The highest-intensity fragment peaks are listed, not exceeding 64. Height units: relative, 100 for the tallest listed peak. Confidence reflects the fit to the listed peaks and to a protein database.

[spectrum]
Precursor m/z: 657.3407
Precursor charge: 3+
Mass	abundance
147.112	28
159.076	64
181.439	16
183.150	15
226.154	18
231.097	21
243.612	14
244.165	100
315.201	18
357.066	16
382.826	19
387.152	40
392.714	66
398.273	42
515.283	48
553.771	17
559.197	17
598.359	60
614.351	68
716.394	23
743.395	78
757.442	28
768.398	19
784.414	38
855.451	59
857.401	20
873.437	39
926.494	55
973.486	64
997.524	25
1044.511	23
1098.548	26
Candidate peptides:
- KAVVAEE(cam)AAATEEVEAAPK (moderate, 65%)
- KAVVAE(cam)EAAATEEVEAAPK (very low, 10%)
- something unlisted (very low, 25%)
The peaks do not settle the modification site.
Annotated peaks (best match):
  244.165 y2
  743.395 y7
  614.351 y6
  392.714 b7(2+)
  973.486 y9
  598.359 b6
  855.451 b8
  926.494 b9
  515.283 y5
  398.273 b4
  387.152 internal-AEE(cam)
  784.414 b7
  147.112 y1
  1098.548 y11-17
  997.524 b10
  1044.511 y10
  231.097 internal-TE
  315.201 y3
  226.154 b5-18(2+)

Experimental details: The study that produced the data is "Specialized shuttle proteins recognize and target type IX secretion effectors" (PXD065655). Species sampled: Flavobacterium johnsoniae. Recorded for this sample: strain: CJ1827 (streptomycin-resistant derivative of ATCC 17061); material: cell lysate; medium: Casitone Yeast Extract (CYE); extract: anti-GFP co-immunoprecipitation after DSSO cross-linking. Digestion of the proteins employed trypsin. Run on Q Exactive Plus. Processing: isotope clusters collapsed and converted to charge 1; other peaks left as measured.